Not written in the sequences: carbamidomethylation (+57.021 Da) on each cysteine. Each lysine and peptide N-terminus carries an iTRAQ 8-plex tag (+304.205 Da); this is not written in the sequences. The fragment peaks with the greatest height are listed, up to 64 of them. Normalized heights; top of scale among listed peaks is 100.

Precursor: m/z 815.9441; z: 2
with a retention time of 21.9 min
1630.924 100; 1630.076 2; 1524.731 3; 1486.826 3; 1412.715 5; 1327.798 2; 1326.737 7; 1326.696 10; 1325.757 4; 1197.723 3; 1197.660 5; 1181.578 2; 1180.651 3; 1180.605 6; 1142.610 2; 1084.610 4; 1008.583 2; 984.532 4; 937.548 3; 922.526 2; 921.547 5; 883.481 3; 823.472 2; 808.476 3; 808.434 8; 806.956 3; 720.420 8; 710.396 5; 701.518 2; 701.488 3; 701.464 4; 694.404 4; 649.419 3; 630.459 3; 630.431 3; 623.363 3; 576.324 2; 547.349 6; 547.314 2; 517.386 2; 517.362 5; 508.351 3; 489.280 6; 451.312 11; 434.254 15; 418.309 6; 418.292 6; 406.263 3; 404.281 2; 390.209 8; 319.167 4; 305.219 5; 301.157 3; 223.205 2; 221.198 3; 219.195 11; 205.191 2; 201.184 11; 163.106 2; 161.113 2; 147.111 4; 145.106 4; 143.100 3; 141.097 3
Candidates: {"EIFNISGDK": "very high, 99%"}
Mods: only the fixed ones
Calculated mass: 1629.9187 Da
Precursor mass error: -27.6 ppm
Share of listed intensity explained: 51%
Bond coverage: 7 of 8
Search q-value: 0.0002
Neutral mass: 1629.874 Da
Order not shown by the fragments: G7-D8
Fragment matches:
406.263 → a1
434.254 → b1
451.312 → y1
547.349 → b2
623.363 → y3
694.404 → b3
710.396 → y4
806.956 → precursor-H2O^2
808.434 → b4
823.472 → y5
921.547 → b5
937.548 → y6
1008.583 → b6
1084.610 → y7
1180.605 → b8
1180.651 → y8-NH3
1197.660 → y8
1630.924 → precursor

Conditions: The sample was taken from Arachis hypogaea. Conditions of this sample: run type: fraction series; material: shell; extract: high-pH reversed-phase peptide fraction; itraq channels: mixed treatment conditions. The enzyme used for digestion was trypsin. These spectra were measured on TripleTOF 5600.